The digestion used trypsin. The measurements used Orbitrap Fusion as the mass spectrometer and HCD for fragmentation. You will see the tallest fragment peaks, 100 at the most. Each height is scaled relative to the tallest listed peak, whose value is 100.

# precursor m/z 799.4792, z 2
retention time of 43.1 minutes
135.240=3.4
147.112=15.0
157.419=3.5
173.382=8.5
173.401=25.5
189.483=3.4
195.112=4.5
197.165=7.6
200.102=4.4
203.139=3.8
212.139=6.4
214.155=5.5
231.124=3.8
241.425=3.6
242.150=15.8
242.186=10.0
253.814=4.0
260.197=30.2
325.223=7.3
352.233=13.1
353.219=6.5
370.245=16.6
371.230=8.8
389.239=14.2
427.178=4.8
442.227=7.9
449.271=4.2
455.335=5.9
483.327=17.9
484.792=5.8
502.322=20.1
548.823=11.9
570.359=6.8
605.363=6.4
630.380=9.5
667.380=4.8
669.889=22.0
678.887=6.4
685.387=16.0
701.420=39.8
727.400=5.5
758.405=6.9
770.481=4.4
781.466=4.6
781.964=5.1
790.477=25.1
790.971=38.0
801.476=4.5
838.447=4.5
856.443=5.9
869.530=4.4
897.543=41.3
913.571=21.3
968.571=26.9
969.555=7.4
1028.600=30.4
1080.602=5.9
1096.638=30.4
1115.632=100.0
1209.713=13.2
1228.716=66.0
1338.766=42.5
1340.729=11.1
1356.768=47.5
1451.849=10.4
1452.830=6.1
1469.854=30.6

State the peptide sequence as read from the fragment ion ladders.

The precursor ion at m/z 799.4792 carries charge 2+, so its neutral mass is 1596.944 Da.

The y ladder begins at 19.018 (water plus a proton) and is read from the C-terminus:
y1 147.112: +128.094 = K
y2 260.197: +113.085 = L/I
y3 389.239: +129.042 = E
y4 502.322: +113.083 = L/I
y5 630.380: +128.058 = Q
y6 701.420: +71.040 = A
y8 913.571: +212.151 = a gap, perhaps L/I + V
y9 1028.600: +115.029 = D
y10 1115.632: +87.032 = S
y11 1228.716: +113.084 = L/I
y12 1356.768: +128.052 = Q
y13 1469.854: +113.086 = L/I
Last y -> MH+ (whole peptide): 128.10 = K

b ladder, read from the N-terminal end, beginning with a proton (1.007):
b2 242.186: +241.179 = a gap, perhaps K + L/I
b3 370.245: +128.059 = Q
b4 483.327: +113.082 = L/I
b5 570.359: +87.032 = S
b6 685.387: +115.028 = D
b8 897.543: +212.156 = a gap, perhaps L/I + V
b9 968.571: +71.028 = A
b10 1096.638: +128.067 = Q
b11 1209.713: +113.075 = L/I
b12 1338.766: +129.053 = E
b13 1451.849: +113.083 = L/I
From the final b ion to the full peptide (MH+, water subtracted): 128.09 = K

Combined: KLQLSD<212.156>AQLELK. These steps give only the mass of each gap. Each L may be isoleucine.

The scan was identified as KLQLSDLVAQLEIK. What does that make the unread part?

212.156 = LV (calculated 212.152)
Peptide mass: 1596.945 Da (calculated).

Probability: 99%
Peaks accounted for: [(147.112, "y1"), (260.197, "y2"), (389.239, "y3"), (502.322, "y4"), (630.380, "y5"), (701.420, "y6"), (913.571, "y8"), (1028.600, "y9"), (1115.632, "y10"), (1228.716, "y11"), (1356.768, "y12"), (678.887, "y12 2+"), (1469.854, "y13"), (242.186, "b2"), (370.245, "b3"), (483.327, "b4"), (570.359, "b5"), (685.387, "b6"), (897.543, "b8"), (449.271, "b8 2+"), (968.571, "b9"), (484.792, "b9 2+"), (1096.638, "b10"), (548.823, "b10 2+"), (1209.713, "b11"), (605.363, "b11 2+"), (1338.766, "b12"), (669.889, "b12 2+"), (1451.849, "b13"), (371.230, "y3-H2O"), (1452.830, "y13-NH3"), (352.233, "b3-H2O"), (353.219, "b3-NH3"), (667.380, "b6-H2O"), (455.335, "a4"), (790.477, "p-H2O 2+"), (790.971, "p-NH3 2+"), (200.102, "AQ internal"), (214.155, "LQ-CO internal"), (242.150, "LQ internal"), (442.227, "AQLE internal")]